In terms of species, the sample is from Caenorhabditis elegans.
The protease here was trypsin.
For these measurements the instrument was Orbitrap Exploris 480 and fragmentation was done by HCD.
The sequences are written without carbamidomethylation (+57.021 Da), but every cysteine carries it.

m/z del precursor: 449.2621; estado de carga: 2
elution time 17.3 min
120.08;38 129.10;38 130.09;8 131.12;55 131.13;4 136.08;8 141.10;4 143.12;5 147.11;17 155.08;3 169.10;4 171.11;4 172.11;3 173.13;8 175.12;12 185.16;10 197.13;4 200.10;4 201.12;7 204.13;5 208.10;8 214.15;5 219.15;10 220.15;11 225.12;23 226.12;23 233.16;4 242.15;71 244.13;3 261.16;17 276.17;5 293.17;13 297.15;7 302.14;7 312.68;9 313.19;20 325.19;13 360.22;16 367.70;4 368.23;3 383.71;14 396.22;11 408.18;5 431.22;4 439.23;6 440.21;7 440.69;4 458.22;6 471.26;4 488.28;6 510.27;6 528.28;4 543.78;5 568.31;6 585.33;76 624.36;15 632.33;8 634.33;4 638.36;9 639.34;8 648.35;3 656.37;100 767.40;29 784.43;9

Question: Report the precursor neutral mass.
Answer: Using (m/z − 1.00728) × 2, the mass is 896.510 Da.

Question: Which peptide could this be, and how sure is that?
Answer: LQAPQVNK
Probability: 0.99

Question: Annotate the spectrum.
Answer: y1 (147.11), y2 (261.16), y3 (360.22), y4 (488.28), y5 (585.33), y5++ (293.17), y6 (656.37), y7 (784.43), b2 (242.15), b3 (313.19), y1-H2O (129.10), y1-NH3 (130.09), y2-NH3 (244.13), y4-NH3 (471.26), y5-NH3 (568.31), y6-NH3 (639.34), y7-NH3 (767.40), b2-NH3 (225.12), a2 (214.15), internal AP-CO (141.10), internal AP (169.10), internal QA-CO (172.11), internal QA (200.10), internal PQ (226.12), internal QAP (297.15), internal PQV (325.19), internal APQV (396.22), internal PQVN (439.23)

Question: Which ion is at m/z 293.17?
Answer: Peak m/z 293.17 -> y5++: the last 5 residues (PQVNK), charge 2+.

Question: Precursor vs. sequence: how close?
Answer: The calculated m/z equals 449.2613; accordingly, the error equals +1.9 ppm.

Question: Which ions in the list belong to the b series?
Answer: b2 and b3.

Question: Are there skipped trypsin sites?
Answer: None were missed.